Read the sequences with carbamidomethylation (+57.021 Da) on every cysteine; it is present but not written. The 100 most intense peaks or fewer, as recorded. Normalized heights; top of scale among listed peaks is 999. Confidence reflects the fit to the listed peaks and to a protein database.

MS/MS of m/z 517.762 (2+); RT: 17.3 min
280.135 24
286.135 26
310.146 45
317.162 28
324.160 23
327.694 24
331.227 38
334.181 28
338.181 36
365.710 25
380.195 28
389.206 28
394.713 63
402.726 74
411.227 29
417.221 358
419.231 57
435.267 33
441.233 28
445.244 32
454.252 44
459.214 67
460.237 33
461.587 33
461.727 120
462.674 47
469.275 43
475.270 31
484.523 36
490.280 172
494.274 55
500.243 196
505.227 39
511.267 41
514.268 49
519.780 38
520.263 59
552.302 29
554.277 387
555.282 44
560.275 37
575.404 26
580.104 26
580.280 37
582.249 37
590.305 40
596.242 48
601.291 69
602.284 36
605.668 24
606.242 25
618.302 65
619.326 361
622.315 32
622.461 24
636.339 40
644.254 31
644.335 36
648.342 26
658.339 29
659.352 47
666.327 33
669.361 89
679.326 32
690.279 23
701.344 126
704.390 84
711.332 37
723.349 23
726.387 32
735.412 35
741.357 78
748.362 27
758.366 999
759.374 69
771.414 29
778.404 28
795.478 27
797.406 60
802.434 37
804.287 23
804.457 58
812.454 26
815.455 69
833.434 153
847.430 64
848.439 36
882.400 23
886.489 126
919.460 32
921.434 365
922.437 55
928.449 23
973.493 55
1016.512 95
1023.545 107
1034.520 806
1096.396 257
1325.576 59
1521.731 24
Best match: LYGFHGGQR
Chance of being right: 98%
Alternatives: none in contention
Mods: none
Calculated monoisotopic mass: 1033.5094 Da
Intensity explained: 42%
Bonds covered: 5 of 8
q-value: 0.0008
Source protein: Tenascin-X (TNXB, P22105)
Organism: Homo sapiens
Termini: one end was not made by the enzyme
Annotated peaks: 334.18 b3, 417.22 y4, 554.28 y5, 555.28 y5 isotope, 590.31 a5, 618.30 b5, 701.34 y6, 758.37 y7, 759.37 y7 isotope, 921.43 y8, 922.44 y8 isotope, 1034.52 parent

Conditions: Origin (species): Homo sapiens. Protease used: trypsin. MS instrument: maXis.